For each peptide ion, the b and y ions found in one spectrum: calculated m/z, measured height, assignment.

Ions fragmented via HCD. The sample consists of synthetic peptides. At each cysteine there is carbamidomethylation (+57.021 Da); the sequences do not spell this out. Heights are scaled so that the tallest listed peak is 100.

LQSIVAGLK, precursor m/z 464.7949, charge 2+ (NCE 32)
1. 687.440; 100 y7
2. 242.150; 39 b2
3. 388.255; 37 y4
4. 487.324; 26 y5
5. 317.218; 24 y3
6. 600.408; 11 y6
7. 815.499; 11 y8
8. 147.113; 9 y1
9. 329.182; 9 b3
10. 260.197; 7 y2
11. 442.266; 2 b4
12. 541.334; 2 b5
13. 408.253; 1 y8++

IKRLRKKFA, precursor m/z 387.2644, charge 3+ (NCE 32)
1. 462.335; 100 b7++
2. 523.851; 48 y8++
3. 398.287; 26 b3
4. 535.869; 17 b8++
5. 237.123; 15 y2
6. 334.240; 8 b5++
7. 459.803; 6 y7++
8. 667.473; 5 b5
9. 762.498; 4 y6

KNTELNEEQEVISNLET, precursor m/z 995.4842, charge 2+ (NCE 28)
1. 871.434; 100 b15++
2. 608.278; 78 b10++
3. 657.812; 69 b11++
4. 1314.617; 62 b11
5. 1215.549; 44 b10
6. 586.320; 32 b5
7. 714.354; 26 b12++
8. 958.448; 25 b8
9. 1427.701; 25 b12
10. 829.405; 23 b7
11. 700.362; 20 b6
12. 1086.506; 19 b9
13. 249.108; 17 y2
14. 362.192; 17 y3
15. 473.235; 17 b4
16. 757.870; 17 b13++
17. 563.267; 16 y5
18. 676.351; 13 y6
19. 814.892; 11 b14++
20. 543.757; 9 b9++
21. 476.235; 6 y4
22. 775.420; 5 y7
23. 120.066; 4 y1
24. 935.955; 3 b16++
25. 904.462; 2 y8
26. 1032.521; 2 y9
27. 1514.733; 2 b13
28. 479.727; 1 b8++

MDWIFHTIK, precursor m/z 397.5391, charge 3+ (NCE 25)
1. 645.372; 100 y5
2. 758.456; 76 y6
3. 530.285; 60 y8++
4. 498.303; 29 y4
5. 472.771; 27 y7++
6. 361.245; 24 y3
7. 147.113; 23 y1
8. 247.075; 20 b2
9. 379.732; 15 y6++
10. 323.190; 7 y5++
11. 260.197; 6 y2
12. 249.655; 5 y4++
13. 433.154; 5 b3
14. 546.238; 1 b4

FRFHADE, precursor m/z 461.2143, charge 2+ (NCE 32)
1. 387.680; 100 y6++
2. 588.304; 90 b4
3. 294.656; 83 b4++
4. 263.087; 33 y2
5. 148.060; 30 y1
6. 330.174; 24 b5++
7. 304.177; 19 b2
8. 659.341; 15 b5
9. 774.353; 15 y6
10. 451.245; 8 b3
11. 334.124; 4 y3
12. 618.252; 4 y5

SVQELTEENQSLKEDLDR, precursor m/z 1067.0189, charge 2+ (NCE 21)
1. 175.119; 100 y1
2. 1576.745; 65 y13
3. 973.969; 64 y16++
4. 403.230; 61 y3
5. 1346.655; 55 y11
6. 909.939; 54 y15++
7. 1217.612; 54 y10
8. 845.418; 47 y14++
9. 518.257; 43 y4
10. 1958.919; 41 b17
11. 775.394; 40 y6
12. 557.293; 38 b5
13. 1475.697; 38 y12
14. 444.209; 36 b4
15. 647.299; 36 y5
16. 975.511; 36 y8
17. 788.876; 35 y13++
18. 1730.808; 33 b15
19. 1615.781; 29 b14
20. 1103.569; 28 y9
21. 916.426; 26 b8
22. 1158.527; 24 b10
23. 1023.503; 17 y17++
24. 315.166; 16 b3
25. 1030.469; 15 b9
26. 658.341; 14 b6

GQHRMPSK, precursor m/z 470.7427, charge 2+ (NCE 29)
1. 755.398; 100 y6
2. 378.203; 90 y6++
3. 462.238; 90 y4
4. 147.113; 73 y1
5. 610.288; 48 b5
6. 331.198; 46 y3
7. 186.087; 44 b2
8. 618.339; 40 y5
9. 479.247; 32 b4
10. 397.690; 28 b7++
11. 794.373; 12 b7
12. 305.648; 11 b5++
13. 323.146; 11 b3
14. 354.174; 10 b6++
15. 234.145; 9 y2

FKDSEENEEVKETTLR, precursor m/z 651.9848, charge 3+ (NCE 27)
1. 839.892; 100 y14++
2. 276.171; 21 b2
3. 782.378; 21 y13++
4. 619.341; 14 y5
5. 747.436; 10 y6
6. 374.222; 7 y6++
7. 391.198; 7 b3
8. 423.756; 7 y7++
9. 490.298; 7 y4
10. 609.820; 7 y10++
11. 674.341; 7 y11++
12. 738.862; 7 y12++
13. 846.504; 3 y7

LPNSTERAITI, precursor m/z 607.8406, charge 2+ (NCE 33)
1. 1004.537; 100 y9
2. 551.299; 96 y10++
3. 890.494; 64 y8
4. 233.150; 45 y2
5. 1101.590; 36 y10
6. 869.448; 30 b8
7. 803.462; 29 y7
8. 435.227; 24 b8++
9. 542.293; 22 b10++
10. 702.414; 16 y6
11. 211.144; 15 b2
12. 982.532; 13 b9
13. 132.102; 12 y1
14. 573.372; 7 y5
15. 491.769; 6 b9++
16. 325.187; 4 b3
17. 412.219; 4 b4
18. 798.410; 4 b7
19. 1083.579; 4 b10
20. 399.709; 2 b7++

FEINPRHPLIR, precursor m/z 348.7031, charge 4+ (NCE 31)
1. 501.801; 100 y8++
2. 444.780; 89 y7++
3. 249.674; 77 y4++
4. 401.287; 62 y3
5. 498.340; 60 y4
6. 175.119; 54 y1
7. 288.203; 37 y2
8. 558.343; 18 y9++
9. 635.399; 15 y5
10. 277.118; 12 b2
11. 296.856; 8 y7+++
12. 396.254; 6 y6++
13. 334.870; 5 y8+++
14. 372.565; 5 y9+++
15. 318.203; 3 y5++
16. 757.399; 3 b6
17. 415.579; 2 y10+++

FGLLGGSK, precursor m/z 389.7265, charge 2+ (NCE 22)
1. 631.377; 100 y7
2. 461.272; 65 y5
3. 348.188; 57 y4
4. 574.356; 50 y6
5. 205.097; 48 b2
6. 318.181; 32 b3
7. 287.682; 9 y6++
8. 291.166; 5 y3
9. 147.113; 3 y1
10. 431.265; 3 b4
11. 234.145; 2 y2

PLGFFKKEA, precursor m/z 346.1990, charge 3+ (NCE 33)
1. 347.193; 100 y3
2. 268.166; 98 b3
3. 475.287; 68 y4
4. 211.144; 56 b2
5. 622.356; 50 y5
6. 413.727; 37 y7++
7. 826.446; 26 y7
8. 415.234; 25 b4
9. 385.216; 19 y6++
10. 311.682; 13 y5++
11. 470.269; 11 y8++
12. 769.424; 9 y6

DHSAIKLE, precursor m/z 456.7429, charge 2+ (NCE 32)
1. 261.145; 100 y2
2. 148.060; 93 y1
3. 389.239; 91 y3
4. 660.393; 76 y6
5. 524.246; 66 b5
6. 411.162; 55 b4
7. 399.229; 40 y7++
8. 253.093; 34 b2
9. 340.125; 25 b3
10. 502.324; 22 y4
11. 573.361; 21 y5
12. 383.216; 20 b7++

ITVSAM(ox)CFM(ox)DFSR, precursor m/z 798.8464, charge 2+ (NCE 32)
1. 978.381; 100 y7
2. 215.139; 77 b2
3. 1283.485; 74 y10
4. 818.350; 56 y6
5. 409.219; 55 y3
6. 563.212; 49 y8++
7. 1125.416; 49 y8
8. 524.246; 38 y4
9. 262.151; 36 y2
10. 671.282; 31 y5
11. 1196.453; 31 y9
12. 175.119; 24 y1
13. 642.246; 21 y10++
14. 1382.554; 19 y11
15. 691.781; 13 y11++
16. 598.730; 10 y9++
17. 401.239; 9 b4
18. 489.694; 9 y7++
19. 314.207; 4 b3
20. 1483.601; 4 y12